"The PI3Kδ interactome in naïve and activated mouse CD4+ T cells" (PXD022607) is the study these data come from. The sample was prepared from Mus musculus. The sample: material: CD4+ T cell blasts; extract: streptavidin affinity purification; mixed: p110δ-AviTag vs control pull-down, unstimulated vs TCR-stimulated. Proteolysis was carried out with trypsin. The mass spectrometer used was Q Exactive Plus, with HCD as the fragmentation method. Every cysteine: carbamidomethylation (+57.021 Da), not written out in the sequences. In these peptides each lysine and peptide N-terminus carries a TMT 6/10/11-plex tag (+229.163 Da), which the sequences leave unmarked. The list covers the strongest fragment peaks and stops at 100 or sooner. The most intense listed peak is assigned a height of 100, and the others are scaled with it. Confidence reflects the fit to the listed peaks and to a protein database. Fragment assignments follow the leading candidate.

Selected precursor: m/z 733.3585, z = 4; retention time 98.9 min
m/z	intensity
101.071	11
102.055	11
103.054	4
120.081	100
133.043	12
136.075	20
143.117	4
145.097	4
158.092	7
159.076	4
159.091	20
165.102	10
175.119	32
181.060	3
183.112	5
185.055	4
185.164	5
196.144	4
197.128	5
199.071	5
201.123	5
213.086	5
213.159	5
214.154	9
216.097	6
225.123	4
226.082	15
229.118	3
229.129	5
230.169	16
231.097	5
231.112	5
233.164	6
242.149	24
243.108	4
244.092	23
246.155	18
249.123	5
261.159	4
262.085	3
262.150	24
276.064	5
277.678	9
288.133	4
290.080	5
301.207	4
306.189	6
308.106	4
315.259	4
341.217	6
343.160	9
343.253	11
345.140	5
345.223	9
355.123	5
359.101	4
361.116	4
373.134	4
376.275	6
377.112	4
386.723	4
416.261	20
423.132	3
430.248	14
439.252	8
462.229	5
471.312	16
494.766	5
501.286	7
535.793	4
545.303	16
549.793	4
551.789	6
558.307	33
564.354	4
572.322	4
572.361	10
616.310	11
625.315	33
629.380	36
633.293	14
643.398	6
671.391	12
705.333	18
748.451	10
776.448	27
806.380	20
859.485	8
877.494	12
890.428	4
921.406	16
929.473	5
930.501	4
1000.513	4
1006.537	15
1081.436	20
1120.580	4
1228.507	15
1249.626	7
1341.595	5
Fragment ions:
- Imm-F, 120.081
- b4, 629.380
- y1, 175.119
- b5, 776.448
- int LQ, 242.149
- int EN, 244.092
- y7, 806.380
- y4, 416.261
- y9, 1081.436
- y2, 246.155
- y6, 705.333
- y8, 921.406
- y5, 545.303
- b2, 471.312
- whole tag, 230.169
- y10, 1228.507
- b7, 1006.537
- int EN-H2O, 226.082
- Imm-C(cam), 133.043
- b6, 877.494
- Imm-E, 102.055
- b1, 343.253
- Imm-Q, 101.071
- a5, 748.451
- b3, 572.361
- int NEV, 343.160
- y3, 345.223
- int LQ-CO, 214.154
- b6-H2O, 859.485
- y1-NH3, 158.092
- b9, 1249.626
- int IF-CO, 233.164
- int EN-CO, 216.097
- int VLQ, 341.217
- int CD, 276.064
- y2-NH3, 229.129
- int TE, 231.097
- int VL, 213.159
- int EV-CO, 201.123
- int VL-CO, 185.164
- int FT-H2O, 231.112
- int TEN, 345.140
- int FT, 249.123
- int CE, 290.080
- y11, 1341.595
- int ENE-H2O, 355.123
- int TE-H2O, 213.086
- int FC, 308.106
- int ENE, 373.134
- int CDT, 377.112
- int CEA, 361.116
- a1, 315.259
- int CDT-H2O, 359.101
- int TG, 159.076
- int IF, 261.159
- b8, 1120.580
- int EV, 229.118
- int FCD, 423.132
- int TC, 262.085
Putative IDs:
1) LQTGFTENEVLQIFCDTCEAVAR [near certain]
PTMs: only the fixed ones | Precursor error: -3.5 ppm | Source protein: AP2-associated protein kinase 1 (Aak1, Q3UHJ0) | Precursor neutral mass: 2929.405 Da